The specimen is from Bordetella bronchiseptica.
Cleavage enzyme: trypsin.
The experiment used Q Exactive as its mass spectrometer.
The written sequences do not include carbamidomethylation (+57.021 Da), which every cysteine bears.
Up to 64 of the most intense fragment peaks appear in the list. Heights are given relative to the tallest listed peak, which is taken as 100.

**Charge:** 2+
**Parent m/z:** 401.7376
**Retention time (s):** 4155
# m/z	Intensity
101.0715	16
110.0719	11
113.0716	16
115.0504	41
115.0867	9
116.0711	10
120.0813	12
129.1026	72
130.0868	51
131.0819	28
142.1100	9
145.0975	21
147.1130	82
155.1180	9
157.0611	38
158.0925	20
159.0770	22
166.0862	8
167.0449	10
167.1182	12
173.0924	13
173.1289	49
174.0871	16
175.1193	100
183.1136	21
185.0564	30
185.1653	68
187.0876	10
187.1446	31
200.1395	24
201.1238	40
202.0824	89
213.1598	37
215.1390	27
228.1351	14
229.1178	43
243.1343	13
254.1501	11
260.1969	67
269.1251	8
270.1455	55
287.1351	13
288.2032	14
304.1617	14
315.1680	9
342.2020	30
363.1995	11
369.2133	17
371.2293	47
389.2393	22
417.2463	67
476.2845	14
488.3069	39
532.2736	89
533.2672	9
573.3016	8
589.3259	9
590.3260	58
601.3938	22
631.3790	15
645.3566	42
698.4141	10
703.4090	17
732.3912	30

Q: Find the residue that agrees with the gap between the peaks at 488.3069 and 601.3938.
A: The distance between the peaks is 113.0869, which fits the residue mass of leucine or isoleucine (L/I), 113.0841.

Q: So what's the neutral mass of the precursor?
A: From (m/z − 1.00728) × 2 we get 801.461 Da.

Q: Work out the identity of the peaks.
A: y1-H2O+ 129.1026 | y1-NH3+ 130.0868 | y1+ 147.1130 | a2+ 174.0871 | b2-NH3+ 185.0564 | b2+ 202.0824 | y2+ 260.1969 | b3+ 315.1680 | int IVE 342.2020 | y3-H2O+ 371.2293 | y3+ 389.2393 | y4+ 488.3069 | y5+ 601.3938 | y6-NH3+ 698.4141

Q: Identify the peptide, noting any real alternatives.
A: SNIVEIK, probability 99%

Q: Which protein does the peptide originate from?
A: Dihydrolipoyl dehydrogenase (lpdA_1, A0ABR4REC4), residues 2 to 8 (shared; other genes: 1).

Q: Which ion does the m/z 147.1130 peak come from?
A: m/z 147.1130 is identified as y1+, representing the last residue (K), charge 1+.